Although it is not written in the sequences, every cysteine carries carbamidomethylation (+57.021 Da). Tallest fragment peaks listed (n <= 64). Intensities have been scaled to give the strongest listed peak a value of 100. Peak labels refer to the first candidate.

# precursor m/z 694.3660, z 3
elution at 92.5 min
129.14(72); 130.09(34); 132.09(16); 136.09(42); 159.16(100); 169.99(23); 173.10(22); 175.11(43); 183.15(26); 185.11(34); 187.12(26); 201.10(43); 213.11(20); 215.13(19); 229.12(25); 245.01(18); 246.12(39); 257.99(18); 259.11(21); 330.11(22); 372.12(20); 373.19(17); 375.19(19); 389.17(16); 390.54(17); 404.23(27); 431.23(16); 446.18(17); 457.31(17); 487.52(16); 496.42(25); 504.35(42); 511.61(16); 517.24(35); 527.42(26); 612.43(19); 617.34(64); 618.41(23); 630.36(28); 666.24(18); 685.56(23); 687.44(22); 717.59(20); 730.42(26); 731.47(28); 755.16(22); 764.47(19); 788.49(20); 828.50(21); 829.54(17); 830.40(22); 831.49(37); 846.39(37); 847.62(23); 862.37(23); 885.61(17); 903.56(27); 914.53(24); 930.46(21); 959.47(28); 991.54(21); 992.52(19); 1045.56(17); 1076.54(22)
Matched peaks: 404.23 y3 +KEK, 517.24 y4 +I, 630.36 y5 +L, 731.47 y6 +T, 846.39 y7 +D, 959.47 y8 +L, 862.37 b7, 991.54 b8 +E, 496.42 b8^2, 903.56 b15^2, 259.11 y2-17 or y4^2, 136.09 imm(Y)
Shortlist:
- KLYEEAQEMLDTLIKEK, probability 99%
Elemental formula: C92H153N21O31S; Calculated mass: 2080.0762 Da; Matched intensity: 20%; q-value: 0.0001; Protein match: Methionine synthase (metH, A0QZX6); Species: Mycolicibacterium smegmatis; Measured neutral mass: 2080.076 Da; Order taken from the database: K1-Q7, E16-K17

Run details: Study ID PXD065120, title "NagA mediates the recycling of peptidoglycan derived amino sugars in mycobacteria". This sample is of Mycolicibacterium smegmatis origin. Sample conditions: material: whole cells; medium: Middlebrook 7H9; time: mid-exponential phase (OD600 0.8); genotype: nagA deletion mutant. The peptides result from digestion with trypsin. Recorded on Orbitrap Fusion. Fragment tolerance: 0.5 m/z.